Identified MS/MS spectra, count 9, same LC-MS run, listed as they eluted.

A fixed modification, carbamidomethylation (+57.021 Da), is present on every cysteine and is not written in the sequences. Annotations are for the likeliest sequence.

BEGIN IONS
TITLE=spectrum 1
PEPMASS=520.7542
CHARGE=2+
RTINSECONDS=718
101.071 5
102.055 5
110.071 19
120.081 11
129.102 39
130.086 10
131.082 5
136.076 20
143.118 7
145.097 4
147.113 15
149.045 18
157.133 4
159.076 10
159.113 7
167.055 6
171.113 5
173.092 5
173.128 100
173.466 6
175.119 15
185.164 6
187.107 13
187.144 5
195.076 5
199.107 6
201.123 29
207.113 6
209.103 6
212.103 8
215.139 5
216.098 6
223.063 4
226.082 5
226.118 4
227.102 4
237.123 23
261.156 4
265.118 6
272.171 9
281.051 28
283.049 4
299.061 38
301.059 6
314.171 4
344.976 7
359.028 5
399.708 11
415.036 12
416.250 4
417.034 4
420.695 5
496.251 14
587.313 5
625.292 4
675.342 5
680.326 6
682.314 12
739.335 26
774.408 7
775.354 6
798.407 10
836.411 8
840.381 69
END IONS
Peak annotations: 175.119 = y1+, 496.251 = y4+, 625.292 = y5+, 682.314 = y6+, 739.335 = y7+, 840.381 = y8+, 420.695 = y8++, 201.123 = b2+, 173.128 = a2+, 216.098 = int. TGG, 102.055 = immonium E, 136.076 = immonium Y
Possible identities:
1. SITGGEGTYR (confidence 0.99)
Calculated monoisotopic mass: 1039.4934 Da
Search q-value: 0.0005
Neutral mass: 1039.494 Da

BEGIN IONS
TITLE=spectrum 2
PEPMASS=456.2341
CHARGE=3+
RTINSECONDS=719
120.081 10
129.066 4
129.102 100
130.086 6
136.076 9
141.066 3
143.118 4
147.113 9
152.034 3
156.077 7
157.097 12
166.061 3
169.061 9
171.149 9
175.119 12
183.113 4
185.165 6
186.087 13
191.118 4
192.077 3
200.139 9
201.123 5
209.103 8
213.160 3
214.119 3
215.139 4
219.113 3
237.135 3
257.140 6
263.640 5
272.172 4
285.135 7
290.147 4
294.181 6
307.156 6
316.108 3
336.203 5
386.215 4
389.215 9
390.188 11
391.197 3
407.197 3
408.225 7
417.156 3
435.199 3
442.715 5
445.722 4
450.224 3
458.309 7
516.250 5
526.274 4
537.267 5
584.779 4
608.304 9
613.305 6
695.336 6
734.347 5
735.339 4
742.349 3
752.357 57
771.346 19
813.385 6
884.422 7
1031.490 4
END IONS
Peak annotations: 175.119 = y1+, 290.147 = y2+, 389.215 = y3+, 526.274 = y4+, 263.640 = y4++, 613.305 = y5+, 307.156 = y5++, 742.349 = y6+, 813.385 = y7+, 407.197 = y7++, 884.422 = y8+, 442.715 = y8++, 1031.490 = y9+, 516.250 = y9++, 584.779 = y10++, 390.188 = y10+++, 336.203 = b3+, 171.149 = a2+, 120.081 = immonium F
Possible identities:
1. VVHFAAESHVDR (confidence 0.99)
Calculated monoisotopic mass: 1365.6789 Da
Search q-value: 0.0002
Neutral mass: 1365.680 Da

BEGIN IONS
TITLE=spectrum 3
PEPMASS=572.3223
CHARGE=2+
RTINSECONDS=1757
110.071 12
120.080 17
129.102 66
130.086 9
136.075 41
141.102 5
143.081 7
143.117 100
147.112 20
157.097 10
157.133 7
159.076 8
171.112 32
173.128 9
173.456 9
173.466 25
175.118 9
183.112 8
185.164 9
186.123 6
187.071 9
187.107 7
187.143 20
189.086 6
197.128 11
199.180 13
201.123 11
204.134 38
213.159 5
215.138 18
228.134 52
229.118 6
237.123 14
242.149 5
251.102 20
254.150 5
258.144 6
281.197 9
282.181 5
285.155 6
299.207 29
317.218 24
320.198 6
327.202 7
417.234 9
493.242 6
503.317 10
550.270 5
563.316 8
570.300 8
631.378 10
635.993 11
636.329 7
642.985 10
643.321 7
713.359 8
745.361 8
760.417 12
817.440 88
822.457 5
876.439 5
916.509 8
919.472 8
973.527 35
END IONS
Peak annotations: 147.112 = y1+, 204.134 = y2+, 317.218 = y3+, 503.317 = y5+, 631.378 = y6+, 760.417 = y7+, 817.440 = y8+, 916.509 = y9+, 973.527 = y10+, 171.112 = b2+, 228.134 = b3+, 327.202 = b4+, 129.102 = y1-H2O+, 130.086 = y1-NH3+, 186.123 = y2-H2O+, 187.107 = y2-NH3+, 299.207 = y3-H2O+, 143.117 = a2+, 563.316 = parent-H2O++, 157.097 = int. GV, 159.076 = int. GE-CO, 185.164 = int. VI-CO, 187.071 = int. GE, 213.159 = int. VI
Possible identities:
1. GLGVGEQSVIGK (confidence 0.99)
Calculated monoisotopic mass: 1142.6295 Da
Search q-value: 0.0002
Neutral mass: 1142.630 Da

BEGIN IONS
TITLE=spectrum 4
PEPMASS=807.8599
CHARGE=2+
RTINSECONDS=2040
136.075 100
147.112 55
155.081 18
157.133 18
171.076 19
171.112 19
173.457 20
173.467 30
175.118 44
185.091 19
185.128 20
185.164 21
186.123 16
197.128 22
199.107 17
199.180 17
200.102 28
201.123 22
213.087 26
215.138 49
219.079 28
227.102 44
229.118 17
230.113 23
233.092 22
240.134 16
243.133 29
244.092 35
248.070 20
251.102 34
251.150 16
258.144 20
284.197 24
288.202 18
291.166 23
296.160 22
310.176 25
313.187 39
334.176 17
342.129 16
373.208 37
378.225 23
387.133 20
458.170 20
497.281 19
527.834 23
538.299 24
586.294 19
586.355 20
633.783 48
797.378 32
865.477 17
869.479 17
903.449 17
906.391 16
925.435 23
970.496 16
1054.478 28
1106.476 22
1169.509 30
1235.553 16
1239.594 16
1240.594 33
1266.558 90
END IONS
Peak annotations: 147.112 = y1+, 865.477 = y7+, 1240.594 = y10+, 219.079 = a2+
Possible identities:
1. DMQDMEFTVENKK (confidence 0.90)
Calculated monoisotopic mass: 1613.7065 Da
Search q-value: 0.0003
Neutral mass: 1613.705 Da

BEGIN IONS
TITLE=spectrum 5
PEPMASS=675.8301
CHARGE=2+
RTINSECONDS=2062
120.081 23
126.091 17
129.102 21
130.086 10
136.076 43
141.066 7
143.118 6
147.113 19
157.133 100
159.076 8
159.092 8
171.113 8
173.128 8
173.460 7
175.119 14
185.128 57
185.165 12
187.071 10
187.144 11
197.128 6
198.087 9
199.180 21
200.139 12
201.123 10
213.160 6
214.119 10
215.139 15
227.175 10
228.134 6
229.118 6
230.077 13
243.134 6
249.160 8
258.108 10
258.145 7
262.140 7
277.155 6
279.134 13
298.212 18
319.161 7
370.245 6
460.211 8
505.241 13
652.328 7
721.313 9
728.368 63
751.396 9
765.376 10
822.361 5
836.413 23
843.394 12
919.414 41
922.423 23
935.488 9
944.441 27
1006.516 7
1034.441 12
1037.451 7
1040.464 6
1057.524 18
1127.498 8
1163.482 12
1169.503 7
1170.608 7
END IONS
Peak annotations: 147.113 = y1+, 652.328 = y5+, 751.396 = y6+, 230.077 = b2+, 129.102 = y1-H2O+, 130.086 = y1-NH3+, 258.145 = y2-H2O+, 120.081 = immonium F
Possible identities:
1. NDADALVFQTEK (confidence 0.90)
Calculated monoisotopic mass: 1349.6463 Da
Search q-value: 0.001
Neutral mass: 1349.646 Da
Likely also present: ALEDPTSEWGDK, charge 2, m/z 674.31; its peaks: 185.128 = b2+, 262.140 = y2+, 319.161 = y3+, 505.241 = y4+, 721.313 = y6+, 822.361 = y7+, 919.414 = y8+, 1034.441 = y9+, 1163.482 = y10+

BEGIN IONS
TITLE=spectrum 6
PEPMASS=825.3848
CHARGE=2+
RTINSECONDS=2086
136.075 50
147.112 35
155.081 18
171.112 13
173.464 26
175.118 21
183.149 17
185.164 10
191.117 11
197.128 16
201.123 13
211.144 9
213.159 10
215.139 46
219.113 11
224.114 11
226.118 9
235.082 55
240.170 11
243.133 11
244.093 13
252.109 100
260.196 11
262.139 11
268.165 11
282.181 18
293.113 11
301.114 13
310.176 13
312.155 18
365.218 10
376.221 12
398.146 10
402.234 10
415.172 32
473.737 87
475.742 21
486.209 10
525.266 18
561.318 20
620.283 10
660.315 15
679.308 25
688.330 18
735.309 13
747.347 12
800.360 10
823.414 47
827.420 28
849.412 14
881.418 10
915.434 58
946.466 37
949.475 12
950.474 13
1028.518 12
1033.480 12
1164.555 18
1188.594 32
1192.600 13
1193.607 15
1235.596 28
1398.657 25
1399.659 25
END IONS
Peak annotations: 147.112 = y1+, 310.176 = y2+, 525.266 = y4+, 688.330 = y5+, 1164.555 = y9+, 1235.596 = y10+, 1398.657 = y11+, 252.109 = b2+, 415.172 = b3+, 486.209 = b4+, 946.466 = y7-H2O+, 473.737 = y7-H2O++, 235.082 = b2-NH3+, 398.146 = b3-NH3+, 224.114 = a2+, 293.113 = int. EY, 136.075 = immonium Y, 1399.659 = y11+ isotope
Possible identities:
1. NHYAAEYIYNTYK (confidence 0.99)
Calculated monoisotopic mass: 1648.7522 Da
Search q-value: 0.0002
Neutral mass: 1648.755 Da

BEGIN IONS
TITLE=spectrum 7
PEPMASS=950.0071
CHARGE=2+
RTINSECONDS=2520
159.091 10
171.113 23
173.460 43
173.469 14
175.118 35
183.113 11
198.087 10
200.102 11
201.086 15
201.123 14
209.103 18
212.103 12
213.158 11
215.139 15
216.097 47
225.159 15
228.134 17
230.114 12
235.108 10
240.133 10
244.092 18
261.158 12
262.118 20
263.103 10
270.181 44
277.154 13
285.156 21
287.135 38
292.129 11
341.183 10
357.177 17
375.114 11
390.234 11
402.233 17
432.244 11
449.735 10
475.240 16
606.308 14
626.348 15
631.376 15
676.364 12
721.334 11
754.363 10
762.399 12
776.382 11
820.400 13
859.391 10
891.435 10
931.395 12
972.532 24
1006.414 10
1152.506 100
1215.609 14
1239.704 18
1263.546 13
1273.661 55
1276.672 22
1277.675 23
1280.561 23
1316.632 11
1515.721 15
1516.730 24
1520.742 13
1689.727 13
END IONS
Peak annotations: 390.234 = y3+, 606.308 = y5+, 721.334 = y6+, 820.400 = y7+, 891.435 = y8+, 1273.661 = y12+, 171.113 = b2+, 270.181 = b3+, 626.348 = b6+, 1276.672 = b13-NH3+, 357.177 = int. LNE, 1277.675 = b13-NH3+ isotope
Possible identities:
1. GIVLNEPSVVAVDTDKDK (confidence 0.99)
Calculated monoisotopic mass: 1897.9997 Da
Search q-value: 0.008
Neutral mass: 1898.000 Da

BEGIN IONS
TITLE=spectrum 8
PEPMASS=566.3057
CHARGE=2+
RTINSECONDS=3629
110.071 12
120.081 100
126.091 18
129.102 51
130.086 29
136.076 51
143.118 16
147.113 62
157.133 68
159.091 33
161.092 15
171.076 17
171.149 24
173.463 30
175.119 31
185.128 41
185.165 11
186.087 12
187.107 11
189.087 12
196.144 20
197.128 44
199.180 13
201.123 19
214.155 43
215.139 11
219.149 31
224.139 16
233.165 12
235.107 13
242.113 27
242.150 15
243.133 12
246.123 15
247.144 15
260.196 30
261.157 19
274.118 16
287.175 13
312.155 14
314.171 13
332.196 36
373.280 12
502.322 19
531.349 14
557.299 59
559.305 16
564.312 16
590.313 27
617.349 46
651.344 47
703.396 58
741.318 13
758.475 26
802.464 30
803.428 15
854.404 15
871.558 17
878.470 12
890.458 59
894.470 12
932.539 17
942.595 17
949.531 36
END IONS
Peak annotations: 147.113 = y1+, 260.196 = y2+, 373.280 = y3+, 502.322 = y4+, 617.349 = y5+, 803.428 = y6+, 890.458 = y7+, 242.150 = b2+, 129.102 = y1-H2O+, 130.086 = y1-NH3+, 224.139 = b2-H2O+, 312.155 = b3-NH3+, 741.318 = b6-H2O+, 854.404 = b7-H2O+, 214.155 = a2+, 557.299 = parent-H2O++, 159.091 = immonium W
Possible identities:
1. QLSWDELIK (confidence 0.99)
Calculated monoisotopic mass: 1130.5972 Da
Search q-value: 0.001
Neutral mass: 1130.597 Da

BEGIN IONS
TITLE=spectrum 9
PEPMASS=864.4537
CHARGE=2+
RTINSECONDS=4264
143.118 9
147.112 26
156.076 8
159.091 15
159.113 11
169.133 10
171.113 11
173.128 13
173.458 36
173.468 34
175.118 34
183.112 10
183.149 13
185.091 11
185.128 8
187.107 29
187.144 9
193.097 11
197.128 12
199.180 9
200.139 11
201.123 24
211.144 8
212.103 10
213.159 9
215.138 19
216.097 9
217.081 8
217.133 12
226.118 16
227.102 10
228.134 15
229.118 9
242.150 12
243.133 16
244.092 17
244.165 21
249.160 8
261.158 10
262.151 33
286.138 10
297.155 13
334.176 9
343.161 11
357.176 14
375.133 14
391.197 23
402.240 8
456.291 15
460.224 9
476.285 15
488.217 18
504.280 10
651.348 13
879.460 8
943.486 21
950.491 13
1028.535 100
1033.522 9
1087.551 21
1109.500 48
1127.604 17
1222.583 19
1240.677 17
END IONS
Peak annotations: 175.118 = y1+, 1028.535 = y9+, 1127.604 = y10+, 1240.677 = y11+, 375.133 = b4+, 488.217 = b5+, 1222.583 = b12-H2O+, 460.224 = a5+, 242.150 = int. AGL
Possible identities:
1. DMAGLLVPQEADTLVR (confidence 0.90)
Calculated monoisotopic mass: 1726.8924 Da
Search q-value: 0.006
Neutral mass: 1726.893 Da

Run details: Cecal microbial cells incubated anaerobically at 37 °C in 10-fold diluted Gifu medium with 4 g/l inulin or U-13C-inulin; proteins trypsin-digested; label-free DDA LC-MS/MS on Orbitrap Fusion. Proteolytic enzyme: trypsin. Instrument used: Orbitrap Fusion. Fragmentation used: HCD.